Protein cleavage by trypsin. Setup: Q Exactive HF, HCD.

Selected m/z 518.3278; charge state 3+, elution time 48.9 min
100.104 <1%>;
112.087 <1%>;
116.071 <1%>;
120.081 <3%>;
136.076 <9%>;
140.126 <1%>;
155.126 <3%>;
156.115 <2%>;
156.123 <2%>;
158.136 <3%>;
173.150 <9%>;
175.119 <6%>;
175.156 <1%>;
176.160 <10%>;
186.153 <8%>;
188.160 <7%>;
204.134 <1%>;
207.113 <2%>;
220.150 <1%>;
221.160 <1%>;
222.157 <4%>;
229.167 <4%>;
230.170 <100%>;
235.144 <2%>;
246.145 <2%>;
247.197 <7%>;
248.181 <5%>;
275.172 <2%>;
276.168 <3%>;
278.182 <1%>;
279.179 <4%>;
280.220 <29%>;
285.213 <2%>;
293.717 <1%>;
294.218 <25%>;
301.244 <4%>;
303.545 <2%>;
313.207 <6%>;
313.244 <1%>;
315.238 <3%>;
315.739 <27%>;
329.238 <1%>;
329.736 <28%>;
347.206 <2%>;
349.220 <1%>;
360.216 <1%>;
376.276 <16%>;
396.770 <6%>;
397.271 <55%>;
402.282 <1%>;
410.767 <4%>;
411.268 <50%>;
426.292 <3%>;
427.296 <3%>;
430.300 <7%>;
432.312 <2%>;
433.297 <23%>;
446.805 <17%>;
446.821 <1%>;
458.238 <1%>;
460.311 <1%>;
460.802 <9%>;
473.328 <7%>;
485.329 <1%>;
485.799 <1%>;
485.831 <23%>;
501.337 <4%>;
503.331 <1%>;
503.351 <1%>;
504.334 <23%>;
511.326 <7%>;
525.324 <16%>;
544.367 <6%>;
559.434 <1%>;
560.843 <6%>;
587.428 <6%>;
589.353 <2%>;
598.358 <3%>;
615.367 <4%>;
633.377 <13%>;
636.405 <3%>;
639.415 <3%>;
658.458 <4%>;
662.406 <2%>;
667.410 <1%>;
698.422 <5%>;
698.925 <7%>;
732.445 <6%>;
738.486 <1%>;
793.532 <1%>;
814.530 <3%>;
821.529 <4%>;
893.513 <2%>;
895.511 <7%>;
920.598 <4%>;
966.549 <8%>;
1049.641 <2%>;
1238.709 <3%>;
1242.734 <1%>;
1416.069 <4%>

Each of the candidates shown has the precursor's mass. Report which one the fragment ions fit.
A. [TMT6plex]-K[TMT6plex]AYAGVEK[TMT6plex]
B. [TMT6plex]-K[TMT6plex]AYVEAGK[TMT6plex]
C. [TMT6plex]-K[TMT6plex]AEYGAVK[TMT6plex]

B, that is, [TMT6plex]-K[TMT6plex]AYVEAGK[TMT6plex]. Match counts for b and y ions: 11 for A, 18 for B and 8 for C.

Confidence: 0.99
Peak assignments: 230.170 tag ion | 411.268 b3 2+ | 329.736 b2 2+ | 294.218 b1 2+ | 433.297 y2 | 504.334 y3 | 376.276 y1 | 525.324 b5 2+ | 633.377 y4 | 460.802 b4 2+ | 136.076 immonium Y | 966.549 y7 | 895.511 y6 | 732.445 y5 | 560.843 b6 2+ | 587.428 b1 | 821.529 b3 | 615.367 y4-H2O | 920.598 b4 | 1049.641 b5 | 589.353 b7 2+ | 793.532 a3 | 559.434 a1